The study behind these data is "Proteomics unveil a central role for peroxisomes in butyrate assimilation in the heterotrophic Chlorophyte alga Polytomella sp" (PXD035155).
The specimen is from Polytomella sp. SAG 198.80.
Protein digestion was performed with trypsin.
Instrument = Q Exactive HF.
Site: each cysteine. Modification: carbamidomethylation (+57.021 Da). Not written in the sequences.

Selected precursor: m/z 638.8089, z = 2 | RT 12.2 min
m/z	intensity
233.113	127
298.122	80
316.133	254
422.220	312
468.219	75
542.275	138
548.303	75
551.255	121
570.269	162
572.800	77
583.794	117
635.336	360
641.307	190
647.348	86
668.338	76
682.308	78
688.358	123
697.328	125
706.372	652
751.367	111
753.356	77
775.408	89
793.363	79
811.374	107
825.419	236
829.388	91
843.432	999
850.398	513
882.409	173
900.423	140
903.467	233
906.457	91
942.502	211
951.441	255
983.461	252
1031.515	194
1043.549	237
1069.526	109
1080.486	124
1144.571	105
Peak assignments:
  682.308 y_6
  753.356 y_7 +A
  850.398 y_8 +P
  951.441 y_9 +T
  1080.486 y_10 +E
Peptide call: VPETPATSDMTK, probable, 90%
Modified residues: none | Monoisotopic mass: 1275.6017 Da | Intensity explained: 14% | Backbone bonds with an ion: 5 of 11 | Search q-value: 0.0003 | Protein match: anthranilate synthase (PPAR00522_LOCUS17232, A0A7S0YMU6) | Protein positions: 309-320 | Order taken from the database: V1-P2, T7-K12